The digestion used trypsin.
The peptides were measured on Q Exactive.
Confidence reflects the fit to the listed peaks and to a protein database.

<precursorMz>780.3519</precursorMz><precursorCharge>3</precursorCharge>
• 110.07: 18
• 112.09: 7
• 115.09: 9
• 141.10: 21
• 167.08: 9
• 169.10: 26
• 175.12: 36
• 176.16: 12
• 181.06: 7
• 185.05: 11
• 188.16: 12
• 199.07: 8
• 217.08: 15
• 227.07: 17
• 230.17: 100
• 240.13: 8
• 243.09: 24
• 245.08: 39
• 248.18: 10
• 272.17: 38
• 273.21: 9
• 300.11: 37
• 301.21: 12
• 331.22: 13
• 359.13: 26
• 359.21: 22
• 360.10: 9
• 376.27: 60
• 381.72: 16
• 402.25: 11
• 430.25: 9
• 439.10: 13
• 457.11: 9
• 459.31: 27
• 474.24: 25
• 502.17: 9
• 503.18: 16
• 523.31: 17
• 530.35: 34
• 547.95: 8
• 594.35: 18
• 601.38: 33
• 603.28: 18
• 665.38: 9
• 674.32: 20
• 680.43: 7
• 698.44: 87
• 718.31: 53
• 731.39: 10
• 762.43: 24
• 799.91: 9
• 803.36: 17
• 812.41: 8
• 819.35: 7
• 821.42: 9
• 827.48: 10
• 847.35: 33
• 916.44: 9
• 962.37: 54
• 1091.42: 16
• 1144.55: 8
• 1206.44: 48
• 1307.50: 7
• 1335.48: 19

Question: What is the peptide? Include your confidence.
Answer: [+229.1629]-EDEDEDEDEIEPAAM[+15.9949]K[+229.1629]
P(correct): 99%

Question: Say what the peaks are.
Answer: 376.27 [y1]; 523.31 [y2]; 594.35 [y3]; 665.38 [y4]; 762.43 [y5]; 381.72 [y5++]; 359.21 [b1]; 474.24 [b2]; 603.28 [b3]; 718.31 [b4]; 847.35 [b5]; 962.37 [b6]; 1091.42 [b7]; 1206.44 [b8]; 1335.48 [b9]; 459.31 [y2-CH4SO]; 530.35 [y3-CH4SO]; 601.38 [y4-CH4SO]; 698.44 [y5-CH4SO]; 827.48 [y6-CH4SO]; 331.22 [a1]; 819.35 [a5]; 1307.50 [a9]; 240.13 [internal-PAA]; 360.10 [internal-DED]; 230.17 [cleaved tag]

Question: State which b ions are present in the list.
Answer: b1, b2, b3, b4, b5, b6, b7, b8 and b9.

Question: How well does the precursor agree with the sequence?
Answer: With a calculated m/z of 780.3543, the error comes to -3.1 ppm.

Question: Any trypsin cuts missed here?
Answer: No missed sites.